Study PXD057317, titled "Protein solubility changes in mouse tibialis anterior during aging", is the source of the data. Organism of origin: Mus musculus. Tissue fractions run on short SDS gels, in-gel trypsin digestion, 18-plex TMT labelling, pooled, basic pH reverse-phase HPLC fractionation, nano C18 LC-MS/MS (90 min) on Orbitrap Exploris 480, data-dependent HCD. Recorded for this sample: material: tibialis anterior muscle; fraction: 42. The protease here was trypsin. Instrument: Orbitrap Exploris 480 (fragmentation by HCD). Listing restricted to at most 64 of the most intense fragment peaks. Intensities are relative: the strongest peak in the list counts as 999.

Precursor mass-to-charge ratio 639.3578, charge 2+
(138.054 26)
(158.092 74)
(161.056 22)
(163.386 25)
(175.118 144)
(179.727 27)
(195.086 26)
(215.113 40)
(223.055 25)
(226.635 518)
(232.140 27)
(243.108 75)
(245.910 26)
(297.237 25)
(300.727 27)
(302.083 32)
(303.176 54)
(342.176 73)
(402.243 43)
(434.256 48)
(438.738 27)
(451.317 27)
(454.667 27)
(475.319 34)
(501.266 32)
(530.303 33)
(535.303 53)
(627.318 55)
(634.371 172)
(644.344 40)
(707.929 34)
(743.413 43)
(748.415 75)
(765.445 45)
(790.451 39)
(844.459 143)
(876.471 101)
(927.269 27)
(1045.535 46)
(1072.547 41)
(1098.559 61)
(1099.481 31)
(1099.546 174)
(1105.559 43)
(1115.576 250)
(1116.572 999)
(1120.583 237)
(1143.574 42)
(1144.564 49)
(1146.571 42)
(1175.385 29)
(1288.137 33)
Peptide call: (+304.21)-ETVNQVAGR
Est. probability: 0.99
Mods: a TMTpro tag on the N-terminus
From protein: Hemicentin-2 (Hmcn2, A2AJ76)
Position in protein: 3166-3174
Protein's organism: Mus musculus
Observed mass: 1276.701 Da
Residues the ladder does not order: none
Peak labels: 634.371 (b3) | 175.118 (y1) | 844.459 (y8) | 876.471 (b5) | 748.415 (b4) | 158.092 (y1-17) | 342.176 (internal VNQ) | 627.318 (y6-17) | 303.176 (y3) | 535.303 (b2) | 434.256 (b1) | 402.243 (y4) | 743.413 (y7) | 215.113 (y2-17) | 644.344 (y6) | 530.303 (y5) | 232.140 (y2)